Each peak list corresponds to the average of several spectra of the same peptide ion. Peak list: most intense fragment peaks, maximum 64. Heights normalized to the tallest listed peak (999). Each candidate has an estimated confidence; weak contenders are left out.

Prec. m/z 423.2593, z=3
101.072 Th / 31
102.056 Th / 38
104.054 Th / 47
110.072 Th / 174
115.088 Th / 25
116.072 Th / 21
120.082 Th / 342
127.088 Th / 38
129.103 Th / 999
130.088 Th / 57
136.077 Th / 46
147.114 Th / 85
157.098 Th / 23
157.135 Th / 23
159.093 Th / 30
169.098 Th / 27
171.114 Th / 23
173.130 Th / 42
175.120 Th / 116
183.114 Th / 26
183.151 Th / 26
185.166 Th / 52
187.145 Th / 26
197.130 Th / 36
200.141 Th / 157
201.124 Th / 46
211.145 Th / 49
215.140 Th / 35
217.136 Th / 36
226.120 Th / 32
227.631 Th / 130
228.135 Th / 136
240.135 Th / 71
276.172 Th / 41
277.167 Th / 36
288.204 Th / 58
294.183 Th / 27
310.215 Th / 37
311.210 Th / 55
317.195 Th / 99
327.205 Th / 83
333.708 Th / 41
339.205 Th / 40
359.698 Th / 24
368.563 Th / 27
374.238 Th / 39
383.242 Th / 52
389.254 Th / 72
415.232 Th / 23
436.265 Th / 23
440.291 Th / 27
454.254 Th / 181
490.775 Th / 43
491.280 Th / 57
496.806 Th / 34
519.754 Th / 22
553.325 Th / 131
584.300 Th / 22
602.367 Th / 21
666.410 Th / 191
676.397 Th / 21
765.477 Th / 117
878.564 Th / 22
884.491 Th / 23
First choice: FKNLVLVHAAR
Conf.: 99%
Competing matches: none
Mods: none; Molecular formula: C59H98N18O13; Calculated mass: 1266.7561 Da; Bond coverage: 9 of 10; Source protein: Flavodoxin/ferredoxin--NADP reductase (fpr, P28861); Protein's organism: Escherichia coli
Annotated peaks: {"immonium H": 110.072, "immonium F": 120.082, "y1": 175.120, "y4++": 227.631, "b2": 276.172, "y5++": 277.167, "y3": 317.195, "int(NLV)": 327.205, "y6++": 333.708, "y10+++": 374.238, "y7++": 383.242, "int(NLVL)": 440.291, "y4": 454.254, "y9++": 496.806, "y5": 553.325, "b5": 602.367, "y6": 666.410, "y7": 765.477, "y8": 878.564}

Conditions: The sample originates from Escherichia coli. Acquired with HCD fragmentation.